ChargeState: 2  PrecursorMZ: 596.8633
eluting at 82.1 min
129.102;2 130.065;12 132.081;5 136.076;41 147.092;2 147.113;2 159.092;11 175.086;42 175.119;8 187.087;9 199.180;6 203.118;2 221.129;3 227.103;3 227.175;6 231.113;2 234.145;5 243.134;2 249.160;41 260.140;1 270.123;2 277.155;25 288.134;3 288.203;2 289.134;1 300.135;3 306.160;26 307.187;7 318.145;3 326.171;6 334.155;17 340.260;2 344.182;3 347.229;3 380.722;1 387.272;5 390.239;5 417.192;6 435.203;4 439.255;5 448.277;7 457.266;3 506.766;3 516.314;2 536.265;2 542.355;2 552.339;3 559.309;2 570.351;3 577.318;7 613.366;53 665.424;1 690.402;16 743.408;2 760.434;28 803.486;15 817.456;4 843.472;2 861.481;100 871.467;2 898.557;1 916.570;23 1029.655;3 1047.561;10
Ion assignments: 147.113 = y1 +K, 234.145 = y2 +S, 347.229 = y3 +L, 448.277 = y4 +T, 577.318 = y5 +E, 690.402 = y6 +L, 803.486 = y7 +L, 916.570 = y8 +L, 1029.655 = y9 +L, 277.155 = b2 +YL, 390.239 = b3 +L, 129.102 = y1-H2O, 559.309 = y5-H2O, 898.557 = y8-H2O, 249.160 = a2, 326.171 = internal-LET-H2O, 340.260 = internal-LLL, 344.182 = internal-LET, 457.266 = internal-LLET, 136.076 = Imm-Y
Peptide: YLLLLETLSK
Estimated probability: 99%
Modifications: none; Molecular formula: C57H97N11O16; Precursor mass error: +0.5 ppm; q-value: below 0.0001; Protein match: DH domain-containing protein (EHI_158230, C4M2E2); Residues whose order the peaks leave open: none

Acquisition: Sample source (organism): Entamoeba histolytica HM-1:IMSS. Sample details: strain: HM-1:IMSS; material: trophozoites; genotype: HA-EhRacM overexpression; treatment: DSP crosslinking; medium: BIS medium; extract: anti-HA co-immunoprecipitation eluate. Proteins were digested with trypsin. Source instrument: Orbitrap Fusion Lumos.